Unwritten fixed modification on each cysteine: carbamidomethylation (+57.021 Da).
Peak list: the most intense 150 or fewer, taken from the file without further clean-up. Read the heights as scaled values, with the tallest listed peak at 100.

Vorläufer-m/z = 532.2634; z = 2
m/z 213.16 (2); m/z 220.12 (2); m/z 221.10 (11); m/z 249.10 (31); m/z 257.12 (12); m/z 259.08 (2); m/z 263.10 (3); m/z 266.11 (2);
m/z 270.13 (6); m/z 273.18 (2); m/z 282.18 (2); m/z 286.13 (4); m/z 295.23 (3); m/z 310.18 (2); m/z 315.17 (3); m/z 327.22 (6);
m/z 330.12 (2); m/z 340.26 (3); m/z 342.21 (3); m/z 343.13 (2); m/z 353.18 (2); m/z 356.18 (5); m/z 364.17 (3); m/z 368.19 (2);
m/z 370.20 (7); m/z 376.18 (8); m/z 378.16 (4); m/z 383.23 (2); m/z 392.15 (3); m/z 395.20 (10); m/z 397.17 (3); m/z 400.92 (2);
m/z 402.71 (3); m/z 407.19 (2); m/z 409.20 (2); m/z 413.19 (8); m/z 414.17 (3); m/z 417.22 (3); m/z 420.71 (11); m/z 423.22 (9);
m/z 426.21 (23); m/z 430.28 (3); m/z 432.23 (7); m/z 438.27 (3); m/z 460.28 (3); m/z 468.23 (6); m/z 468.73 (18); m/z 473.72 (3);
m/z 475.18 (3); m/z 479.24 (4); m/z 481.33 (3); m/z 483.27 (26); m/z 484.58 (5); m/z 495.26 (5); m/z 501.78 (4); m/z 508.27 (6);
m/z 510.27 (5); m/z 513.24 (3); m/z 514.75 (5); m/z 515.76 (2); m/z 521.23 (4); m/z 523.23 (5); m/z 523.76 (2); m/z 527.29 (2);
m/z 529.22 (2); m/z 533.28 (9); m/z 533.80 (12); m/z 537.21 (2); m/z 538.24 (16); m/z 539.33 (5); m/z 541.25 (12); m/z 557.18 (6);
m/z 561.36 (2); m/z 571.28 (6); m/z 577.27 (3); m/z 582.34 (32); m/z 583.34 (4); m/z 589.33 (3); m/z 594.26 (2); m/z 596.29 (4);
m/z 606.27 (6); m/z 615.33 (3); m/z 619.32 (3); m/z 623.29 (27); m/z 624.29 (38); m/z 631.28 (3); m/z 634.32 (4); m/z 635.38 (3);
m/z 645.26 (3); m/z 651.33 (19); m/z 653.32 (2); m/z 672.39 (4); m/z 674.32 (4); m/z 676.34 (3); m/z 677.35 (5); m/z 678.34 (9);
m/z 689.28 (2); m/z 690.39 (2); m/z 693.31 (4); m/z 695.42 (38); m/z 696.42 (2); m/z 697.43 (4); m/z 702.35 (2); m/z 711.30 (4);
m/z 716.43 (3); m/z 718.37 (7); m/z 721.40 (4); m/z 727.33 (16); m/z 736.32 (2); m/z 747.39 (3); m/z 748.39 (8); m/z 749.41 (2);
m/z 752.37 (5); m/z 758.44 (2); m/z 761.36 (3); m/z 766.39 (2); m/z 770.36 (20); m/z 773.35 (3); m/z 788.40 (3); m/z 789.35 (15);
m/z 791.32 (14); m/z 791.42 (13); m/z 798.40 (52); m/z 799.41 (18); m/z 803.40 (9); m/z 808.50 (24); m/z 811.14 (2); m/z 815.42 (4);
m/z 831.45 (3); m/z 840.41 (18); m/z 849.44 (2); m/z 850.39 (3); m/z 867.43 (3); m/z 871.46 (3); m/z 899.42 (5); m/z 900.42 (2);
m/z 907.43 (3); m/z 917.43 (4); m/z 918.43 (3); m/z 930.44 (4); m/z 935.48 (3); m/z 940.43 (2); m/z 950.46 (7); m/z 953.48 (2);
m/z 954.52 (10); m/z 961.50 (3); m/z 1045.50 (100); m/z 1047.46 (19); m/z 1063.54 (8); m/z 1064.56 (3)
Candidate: QHFIDFEK, 98%
Theoretical neutral mass: 1062.5134 Da
Precursor error: -1.1 ppm
Explained intensity: 22%
Bond coverage: 6 of 7
Source protein: Uncharacterized protein (Fjoh_0657, A5FM81)
Organism: Flavobacterium johnsoniae
Neutral mass: 1062.512 Da
Peak labels: 413.19 b3, 423.22 y3, 468.23 y7 2+, 508.27 b4-H2O, 513.24 HFID internal, 521.23 y4-NH3, 523.76 precursor-NH3 2+, 538.24 y4, 623.29 b5-H2O, 624.29 b5-NH3, 634.32 y5-NH3, 651.33 y5, 770.36 b6-H2O, 798.40 y6, 799.41 y6 13C, 899.42 b7-H2O, 900.42 b7-H2O 13C, 917.43 b7, 918.43 b7 13C

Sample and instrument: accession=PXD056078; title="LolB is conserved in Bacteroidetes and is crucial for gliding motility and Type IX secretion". The biological material was derived from Flavobacterium johnsoniae. The sample was digested using trypsin. Instrument for these spectra: timsTOF Pro.